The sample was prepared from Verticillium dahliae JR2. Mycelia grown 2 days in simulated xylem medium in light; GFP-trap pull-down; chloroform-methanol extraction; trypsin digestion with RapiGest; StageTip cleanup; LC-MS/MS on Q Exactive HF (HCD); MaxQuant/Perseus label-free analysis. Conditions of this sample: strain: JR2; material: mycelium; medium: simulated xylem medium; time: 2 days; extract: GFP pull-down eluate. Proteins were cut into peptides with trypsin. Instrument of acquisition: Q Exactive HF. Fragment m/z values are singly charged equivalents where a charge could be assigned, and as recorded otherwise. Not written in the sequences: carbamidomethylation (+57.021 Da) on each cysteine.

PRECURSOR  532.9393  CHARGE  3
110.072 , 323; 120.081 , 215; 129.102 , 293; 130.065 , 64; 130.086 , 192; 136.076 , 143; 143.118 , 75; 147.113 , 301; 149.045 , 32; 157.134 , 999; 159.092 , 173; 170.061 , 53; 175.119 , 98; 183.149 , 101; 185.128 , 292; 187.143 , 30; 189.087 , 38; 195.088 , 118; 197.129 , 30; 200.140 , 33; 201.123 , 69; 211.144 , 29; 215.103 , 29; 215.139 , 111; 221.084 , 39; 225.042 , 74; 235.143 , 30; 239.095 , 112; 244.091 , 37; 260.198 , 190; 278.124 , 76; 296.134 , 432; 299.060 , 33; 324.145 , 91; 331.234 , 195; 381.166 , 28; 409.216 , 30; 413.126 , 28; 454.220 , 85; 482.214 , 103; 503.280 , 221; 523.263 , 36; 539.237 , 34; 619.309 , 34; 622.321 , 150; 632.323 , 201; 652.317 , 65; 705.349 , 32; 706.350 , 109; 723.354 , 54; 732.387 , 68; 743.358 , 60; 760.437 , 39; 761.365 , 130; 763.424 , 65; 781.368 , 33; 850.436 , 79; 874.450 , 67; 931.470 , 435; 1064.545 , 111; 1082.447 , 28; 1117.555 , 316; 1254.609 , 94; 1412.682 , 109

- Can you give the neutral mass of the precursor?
  Applying (m/z − 1.00728) × 3 yields 1595.796 Da.

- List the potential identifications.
  ALTGHWGLEEGDALK
P(correct): 99%

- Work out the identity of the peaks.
  * 110.072 = immonium H
* 129.102 = y1-H2O
* 130.086 = y1-NH3
* 147.113 = y1
* 157.134 = a2
* 159.092 = immonium W
* 185.128 = b2
* 187.143 = internal LT-CO
* 195.088 = internal GH
* 197.129 = internal LT-H2O
* 215.139 = internal LT
* 244.091 = internal GDA
* 260.198 = y2
* 278.124 = internal TGH-H2O
* 296.134 = internal TGH
* 324.145 = internal HW
* 331.234 = y3
* 381.166 = internal GHW
* 409.216 = internal LTGH
* 482.214 = internal TGHW
* 503.280 = y5
* 632.323 = y6
* 705.349 = b7-H2O
* 723.354 = b7
* 743.358 = y7-H2O
* 761.365 = y7
* 874.450 = y8
* 931.470 = y9
* 1117.555 = y10
* 1254.609 = y11
* 1412.682 = y13

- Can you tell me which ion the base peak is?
  m/z 157.134 is assigned as a2, that is, the first 2 residues (AL), charge 1+, minus CO.

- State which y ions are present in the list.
  y1, y2, y3, y5, y6, y7, y8, y9, y10, y11 and y13.

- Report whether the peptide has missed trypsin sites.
  Zero.